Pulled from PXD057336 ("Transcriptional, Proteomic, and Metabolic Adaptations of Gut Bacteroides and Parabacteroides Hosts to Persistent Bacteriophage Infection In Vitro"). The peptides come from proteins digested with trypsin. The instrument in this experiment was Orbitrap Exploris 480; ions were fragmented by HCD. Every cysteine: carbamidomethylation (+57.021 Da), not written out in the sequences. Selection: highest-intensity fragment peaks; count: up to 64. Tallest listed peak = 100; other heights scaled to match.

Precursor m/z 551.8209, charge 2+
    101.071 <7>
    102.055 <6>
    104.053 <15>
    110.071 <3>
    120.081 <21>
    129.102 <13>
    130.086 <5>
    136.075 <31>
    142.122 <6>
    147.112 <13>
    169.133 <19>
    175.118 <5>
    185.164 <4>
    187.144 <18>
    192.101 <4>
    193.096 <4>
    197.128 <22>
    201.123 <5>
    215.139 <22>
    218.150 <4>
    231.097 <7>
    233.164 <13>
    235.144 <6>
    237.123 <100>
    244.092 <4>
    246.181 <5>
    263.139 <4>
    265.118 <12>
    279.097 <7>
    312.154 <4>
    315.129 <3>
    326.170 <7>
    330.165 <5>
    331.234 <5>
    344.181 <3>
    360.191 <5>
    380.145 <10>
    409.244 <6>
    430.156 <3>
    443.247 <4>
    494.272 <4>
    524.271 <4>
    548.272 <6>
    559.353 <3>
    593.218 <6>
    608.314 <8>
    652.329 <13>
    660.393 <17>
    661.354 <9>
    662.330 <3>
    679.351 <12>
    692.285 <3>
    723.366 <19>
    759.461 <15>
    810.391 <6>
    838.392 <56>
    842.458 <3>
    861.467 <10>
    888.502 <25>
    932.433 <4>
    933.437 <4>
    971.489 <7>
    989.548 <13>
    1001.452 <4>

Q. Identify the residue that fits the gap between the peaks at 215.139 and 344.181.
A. The observed gap, 129.042, agrees with the residue mass of glutamate (E), 129.043.

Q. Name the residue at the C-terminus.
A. Lysine, written K.

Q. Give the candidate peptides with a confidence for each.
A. LTEVTEVLAK, probability 99%

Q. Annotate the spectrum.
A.
immonium E	102.06
y_1-18	129.10
y_1-17	130.09
y_1	147.11
a_2	187.14
b_2-18	197.13
y_2-17	201.12
b_2	215.14
y_2	218.15
int(TEV-18)	312.15
b_3-18	326.17
int(TEV)	330.17
y_3	331.23
b_3	344.18
b_4	443.25
y_6	660.39
y_7	759.46
y_8	888.50
y_9	989.55
Likely co-fragmented peptide: IEKEGLTAMANTAFR (3+), giving y_1 175.12, y_4 494.27, y_5 608.31, y_6 679.35, y_7 810.39, b_8 842.46